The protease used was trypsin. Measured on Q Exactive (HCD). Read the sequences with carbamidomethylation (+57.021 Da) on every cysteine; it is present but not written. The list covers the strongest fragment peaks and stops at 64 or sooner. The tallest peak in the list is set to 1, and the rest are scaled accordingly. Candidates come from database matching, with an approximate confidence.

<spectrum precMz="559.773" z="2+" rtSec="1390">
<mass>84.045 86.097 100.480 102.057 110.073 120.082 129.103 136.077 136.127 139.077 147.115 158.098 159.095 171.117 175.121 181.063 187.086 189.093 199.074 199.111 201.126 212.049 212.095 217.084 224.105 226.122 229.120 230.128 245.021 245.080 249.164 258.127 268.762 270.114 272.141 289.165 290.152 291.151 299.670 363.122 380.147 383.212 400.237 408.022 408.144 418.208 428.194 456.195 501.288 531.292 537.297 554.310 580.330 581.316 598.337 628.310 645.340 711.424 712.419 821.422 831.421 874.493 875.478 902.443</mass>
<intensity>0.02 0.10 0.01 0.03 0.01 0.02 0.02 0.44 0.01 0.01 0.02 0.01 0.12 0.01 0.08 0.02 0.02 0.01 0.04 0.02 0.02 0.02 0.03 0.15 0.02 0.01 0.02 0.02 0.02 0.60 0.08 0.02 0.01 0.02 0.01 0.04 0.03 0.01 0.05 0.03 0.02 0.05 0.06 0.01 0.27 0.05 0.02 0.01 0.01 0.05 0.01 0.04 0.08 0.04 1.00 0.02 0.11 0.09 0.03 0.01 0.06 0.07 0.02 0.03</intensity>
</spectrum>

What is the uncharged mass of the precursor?
Using (m/z − 1.00728) × 2, the mass is 1117.531 Da.

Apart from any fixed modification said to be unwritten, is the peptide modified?
Nope.

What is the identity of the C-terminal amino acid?
Arginine (R)

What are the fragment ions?
84.05 is imm E-H2O, 86.10 is imm L/I, 102.06 is a1, 159.10 is imm W, 175.12 is y1, 189.09 is a2, 199.07 is b2-H2O, 217.08 is b2, 270.11 is b3-H2O, 272.14 is y2-NH3, 289.17 is y2, 418.21 is y3, 456.20 is b4-H2O, 531.29 is y4, 628.31 is y5-NH3, 645.34 is y5, 831.42 is y6, 902.44 is y7

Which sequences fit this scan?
{"ESAWNLENR": "99%"}